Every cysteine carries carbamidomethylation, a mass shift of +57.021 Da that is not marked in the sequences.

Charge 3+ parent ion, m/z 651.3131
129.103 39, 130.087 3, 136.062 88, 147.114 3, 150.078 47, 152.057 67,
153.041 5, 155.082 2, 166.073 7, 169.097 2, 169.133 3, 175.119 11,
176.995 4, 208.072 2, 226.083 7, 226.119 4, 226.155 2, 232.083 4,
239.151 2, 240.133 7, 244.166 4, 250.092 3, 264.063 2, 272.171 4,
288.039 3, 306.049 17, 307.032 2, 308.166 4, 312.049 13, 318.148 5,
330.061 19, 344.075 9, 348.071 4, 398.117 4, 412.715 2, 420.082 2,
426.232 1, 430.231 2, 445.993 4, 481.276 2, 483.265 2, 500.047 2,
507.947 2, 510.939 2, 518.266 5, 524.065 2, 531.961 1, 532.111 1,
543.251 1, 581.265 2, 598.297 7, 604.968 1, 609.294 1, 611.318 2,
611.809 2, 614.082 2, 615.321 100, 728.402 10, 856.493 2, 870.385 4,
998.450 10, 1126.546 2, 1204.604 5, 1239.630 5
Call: KATEGQGS(+79.97)EQKIPGATNR 0.75; KAT(+79.97)EGQGSEQKIPGATNR 0.15
The site of the modification is ambiguous.
Taxon: Bos taurus | Neutral mass: 1950.917 Da
Ion assignments (best match): 175.119 is y1, 226.119 is int PGA, 308.166 is y6 2+, 430.231 is b4, 518.266 is y5, 598.297 is y6-NH3, 615.321 is b6, 728.402 is y7, 856.493 is y8, 870.385 is b9-H3PO4, 998.450 is b10-H3PO4, 1126.546 is b11-H3PO4, 1239.630 is b12-H3PO4

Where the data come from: The sample under study is from Mus musculus. The digestion used trypsin. MS/MS acquired on Q Exactive HF.